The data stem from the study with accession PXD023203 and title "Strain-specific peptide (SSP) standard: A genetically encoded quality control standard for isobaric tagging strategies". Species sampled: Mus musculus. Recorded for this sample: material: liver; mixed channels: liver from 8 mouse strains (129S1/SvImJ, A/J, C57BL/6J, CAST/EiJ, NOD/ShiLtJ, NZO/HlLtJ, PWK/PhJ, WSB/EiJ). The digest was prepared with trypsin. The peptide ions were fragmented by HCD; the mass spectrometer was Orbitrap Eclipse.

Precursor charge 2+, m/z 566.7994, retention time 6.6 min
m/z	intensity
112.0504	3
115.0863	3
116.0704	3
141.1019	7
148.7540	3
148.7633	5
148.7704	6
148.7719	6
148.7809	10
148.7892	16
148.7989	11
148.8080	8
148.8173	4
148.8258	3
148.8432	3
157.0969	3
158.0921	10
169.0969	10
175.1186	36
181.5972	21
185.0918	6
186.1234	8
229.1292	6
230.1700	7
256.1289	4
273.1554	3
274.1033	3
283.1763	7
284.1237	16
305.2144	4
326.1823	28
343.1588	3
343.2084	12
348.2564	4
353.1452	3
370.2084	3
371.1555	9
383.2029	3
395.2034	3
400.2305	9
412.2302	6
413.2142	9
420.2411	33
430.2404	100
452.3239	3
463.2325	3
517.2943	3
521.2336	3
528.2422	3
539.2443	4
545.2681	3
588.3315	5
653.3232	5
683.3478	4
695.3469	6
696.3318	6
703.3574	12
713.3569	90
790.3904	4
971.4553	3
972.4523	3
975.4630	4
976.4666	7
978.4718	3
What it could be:
1. (tmtpro)-DPADSPAR [99%]
Modifications: a TMTpro tag on the N-terminus
Calculated mass: 1131.5845 Da
Mass error: -0.2 ppm
Share of listed intensity explained: 69%
Bonds covered: 6 of 7
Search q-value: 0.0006
Peaks accounted for: 175.1186 -> y(1) | 343.2084 -> y(3) | 430.2404 -> y(4) | 545.2681 -> y(5) | 713.3569 -> y(7) | 420.2411 -> b(1) | 517.2943 -> b(2) | 588.3315 -> b(3) | 703.3574 -> b(4) | 790.3904 -> b(5) | 158.0921 -> y(1)-NH3 | 229.1292 -> y(2)-NH3 | 326.1823 -> y(3)-NH3 | 412.2302 -> y(4)-H2O | 413.2142 -> y(4)-NH3 | 528.2422 -> y(5)-NH3 | 695.3469 -> y(7)-H2O | 696.3318 -> y(7)-NH3 | 141.1019 -> internal PA-CO | 157.0969 -> internal SP-CO | 169.0969 -> internal PA | 185.0918 -> internal SP | 256.1289 -> internal SPA | 274.1033 -> internal ADS | 284.1237 -> internal PAD | 371.1555 -> internal PADS | 539.2443 -> internal PADSPA | 305.2144 -> intact tag